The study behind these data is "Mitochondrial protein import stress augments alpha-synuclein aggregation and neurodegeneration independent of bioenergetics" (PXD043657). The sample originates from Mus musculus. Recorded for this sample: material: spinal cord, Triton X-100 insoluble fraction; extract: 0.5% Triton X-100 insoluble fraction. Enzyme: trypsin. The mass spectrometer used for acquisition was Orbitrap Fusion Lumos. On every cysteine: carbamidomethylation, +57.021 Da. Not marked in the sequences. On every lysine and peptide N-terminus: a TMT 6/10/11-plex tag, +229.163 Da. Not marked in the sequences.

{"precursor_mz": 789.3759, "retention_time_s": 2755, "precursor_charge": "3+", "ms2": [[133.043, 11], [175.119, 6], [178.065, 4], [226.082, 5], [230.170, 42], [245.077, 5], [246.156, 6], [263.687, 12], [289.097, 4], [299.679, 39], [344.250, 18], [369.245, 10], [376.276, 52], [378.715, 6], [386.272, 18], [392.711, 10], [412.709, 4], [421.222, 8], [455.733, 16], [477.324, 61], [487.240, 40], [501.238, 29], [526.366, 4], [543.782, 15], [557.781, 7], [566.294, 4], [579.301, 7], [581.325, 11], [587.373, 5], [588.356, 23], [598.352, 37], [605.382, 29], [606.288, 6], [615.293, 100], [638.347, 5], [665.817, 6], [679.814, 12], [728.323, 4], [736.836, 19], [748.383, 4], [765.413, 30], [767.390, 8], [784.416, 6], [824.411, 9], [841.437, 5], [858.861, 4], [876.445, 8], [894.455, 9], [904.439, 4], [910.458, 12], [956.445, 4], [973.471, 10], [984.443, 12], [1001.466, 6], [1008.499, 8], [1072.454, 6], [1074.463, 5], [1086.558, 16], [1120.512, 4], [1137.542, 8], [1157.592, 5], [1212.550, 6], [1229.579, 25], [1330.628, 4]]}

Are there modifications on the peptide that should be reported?
No, nothing to report.

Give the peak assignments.
615.293: b9++
477.324: y2
376.276: y1
230.170: tag ion
299.679: b3++
598.352: b3
765.413: y4
501.238: b7++
605.382: y3
1229.579: b9
588.356: y3-NH3
736.836: b11++
386.272: b1
679.814: b10++
984.443: b7-NH3
133.043: C(cam) immonium
581.325: b3-NH3
973.471: a7
392.711: b5++
824.411: b6-NH3
894.455: y5
876.445: y5-H2O
767.390: b5-NH3
1137.542: y7
1008.499: y6
421.222: b6++
557.781: b8++
784.416: b5
606.288: b9-H2O++
1001.466: b7
1212.550: b9-NH3
638.347: b4-NH3
841.437: b6
245.077: int DE
587.373: y3-H2O
412.709: b6-NH3++
748.383: y4-NH3
728.323: b11-NH3++
289.097: int CQ
1120.512: y7-NH3

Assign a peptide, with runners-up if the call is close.
- RPDGEGCIDENECQTK 99%

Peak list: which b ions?
b1, b3, b5, b6, b7, b8, b9, b10 and b11.

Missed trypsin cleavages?
None.

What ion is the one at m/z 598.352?
The signal at m/z 598.352 corresponds to b3, namely the first 3 residues (RPD), charge 1+.